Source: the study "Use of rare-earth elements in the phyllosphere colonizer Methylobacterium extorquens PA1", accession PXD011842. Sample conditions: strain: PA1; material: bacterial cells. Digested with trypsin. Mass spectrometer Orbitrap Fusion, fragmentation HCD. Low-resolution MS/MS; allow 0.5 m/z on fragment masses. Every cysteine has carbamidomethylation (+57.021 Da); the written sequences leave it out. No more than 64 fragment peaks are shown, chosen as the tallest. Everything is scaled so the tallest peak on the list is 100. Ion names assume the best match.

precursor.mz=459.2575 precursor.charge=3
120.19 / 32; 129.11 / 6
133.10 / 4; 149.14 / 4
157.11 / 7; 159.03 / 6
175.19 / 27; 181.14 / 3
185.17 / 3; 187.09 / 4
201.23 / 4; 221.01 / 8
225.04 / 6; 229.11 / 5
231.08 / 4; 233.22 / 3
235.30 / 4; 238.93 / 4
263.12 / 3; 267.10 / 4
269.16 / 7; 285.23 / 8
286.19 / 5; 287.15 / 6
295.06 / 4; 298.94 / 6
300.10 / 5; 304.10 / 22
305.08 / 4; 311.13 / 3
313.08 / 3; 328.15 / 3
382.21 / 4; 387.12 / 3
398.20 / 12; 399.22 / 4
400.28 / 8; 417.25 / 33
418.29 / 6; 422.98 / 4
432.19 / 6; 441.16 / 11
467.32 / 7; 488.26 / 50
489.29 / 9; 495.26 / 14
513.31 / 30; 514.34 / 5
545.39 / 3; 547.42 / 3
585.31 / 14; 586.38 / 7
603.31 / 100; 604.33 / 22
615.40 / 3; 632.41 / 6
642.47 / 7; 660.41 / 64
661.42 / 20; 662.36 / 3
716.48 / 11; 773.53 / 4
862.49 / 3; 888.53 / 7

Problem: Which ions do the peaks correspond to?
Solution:
175.19 → y1 +R
304.10 → y2 +E
417.25 → y3 +L
488.26 → y4 +A
603.31 → y5 +D
716.48 → y6 +L
285.23 → b3 +KGV
398.20 → b4 +L
513.31 → b5 +D
660.41 → b6 +F
773.53 → b7 +L
888.53 → b8 +D
157.11 → y1-H2O
287.15 → y2-NH3
400.28 → y3-NH3
585.31 → y5-H2O
495.26 → b5-H2O
120.19 → immonium F
418.29 → y3 13C
489.29 → y4 13C
514.34 → b5 13C
604.33 → y5 13C
661.42 → b6 13C

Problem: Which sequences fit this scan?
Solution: KGVLDFLDALER
Est. probability: 99%

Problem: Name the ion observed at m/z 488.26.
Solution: Identity of m/z 488.26: y4 - the last 4 residues (ALER), charge 1+.